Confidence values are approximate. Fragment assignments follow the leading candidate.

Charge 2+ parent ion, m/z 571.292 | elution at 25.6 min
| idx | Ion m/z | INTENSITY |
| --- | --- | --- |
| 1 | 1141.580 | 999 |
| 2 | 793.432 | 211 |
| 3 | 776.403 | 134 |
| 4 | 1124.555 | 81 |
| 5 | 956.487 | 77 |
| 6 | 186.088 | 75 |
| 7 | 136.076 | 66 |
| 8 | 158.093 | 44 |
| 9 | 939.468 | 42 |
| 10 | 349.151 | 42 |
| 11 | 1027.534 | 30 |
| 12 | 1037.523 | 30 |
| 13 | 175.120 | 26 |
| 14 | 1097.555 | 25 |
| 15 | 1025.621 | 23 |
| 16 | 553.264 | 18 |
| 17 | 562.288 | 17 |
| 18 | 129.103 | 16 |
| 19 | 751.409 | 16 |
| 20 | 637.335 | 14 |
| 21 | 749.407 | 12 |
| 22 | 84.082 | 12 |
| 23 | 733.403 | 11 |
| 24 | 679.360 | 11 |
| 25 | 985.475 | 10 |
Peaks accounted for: {"y1+": 175.120, "y6+": 793.432, "y8+": 1027.534, "b2+": 186.088, "b3+": 349.151, "y5-NH3+": 679.360, "y6-NH3+": 776.403, "y7-NH3+": 939.468, "a2+": 158.093, "parent-H2O++": 562.288, "parent+": 1141.580, "immonium Y": 136.076}
Top hit: NAYPYTRTR
Assignment confidence: 0.99
Modifications: none | Monoisotopic mass: 1140.5676 Da | Explained intensity: 83% | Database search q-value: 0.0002 | Observed mass: 1140.569 Da | Order not fixed by the main ion series: P4-T8

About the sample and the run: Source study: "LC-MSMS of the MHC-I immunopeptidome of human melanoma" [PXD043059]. Taxon: Homo sapiens. Sample details: extract: MHC class I immunoprecipitated peptides. There was no protease digestion in this experiment. Measured on orbitrap.